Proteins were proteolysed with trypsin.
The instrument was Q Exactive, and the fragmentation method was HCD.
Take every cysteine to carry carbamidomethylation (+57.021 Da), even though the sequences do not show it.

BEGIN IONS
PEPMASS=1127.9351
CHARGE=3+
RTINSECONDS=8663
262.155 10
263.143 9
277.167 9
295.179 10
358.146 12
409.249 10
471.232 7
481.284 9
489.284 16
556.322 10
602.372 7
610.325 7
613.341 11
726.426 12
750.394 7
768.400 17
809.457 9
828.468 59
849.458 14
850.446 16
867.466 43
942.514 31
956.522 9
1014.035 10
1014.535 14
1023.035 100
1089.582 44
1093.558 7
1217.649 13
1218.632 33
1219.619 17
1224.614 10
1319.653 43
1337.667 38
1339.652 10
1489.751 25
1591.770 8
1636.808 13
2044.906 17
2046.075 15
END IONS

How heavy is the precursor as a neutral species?
The calculation (m/z − 1.00728) × 3 returns 3380.783 Da.

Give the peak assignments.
{"262.155": "y2 +SR", "489.284": "y4 +QV", "602.372": "y5 +I", "828.468": "y7 +PE", "942.514": "y8 +N", "1089.582": "y9 +F", "1218.632": "y10 +E", "1319.653": "y11 +T", "1489.751": "y13 +GL", "1023.035": "y18²⁺", "481.284": "b5", "610.325": "b6 +E", "768.400": "b8 +SA", "867.466": "b9 +V", "1093.558": "b11 +PE", "1224.614": "b12 +M", "1337.667": "b13 +I", "1014.035": "y18-H2O²⁺", "1014.535": "y18-NH3²⁺", "750.394": "b8-H2O", "849.458": "b9-H2O", "850.446": "b9-NH3", "2046.075": "b20-NH3", "358.146": "int. PEM", "409.249": "int. IPPT", "471.232": "int. PEMI", "556.322": "int. PPTLF", "613.341": "int. PPTLFG"}

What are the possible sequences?
1) GPNLVESAVPEMIPPTLFGLTEFNPEIQVSR (prob. 99%)

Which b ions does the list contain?
b5, b6, b8, b9, b11, b12 and b13.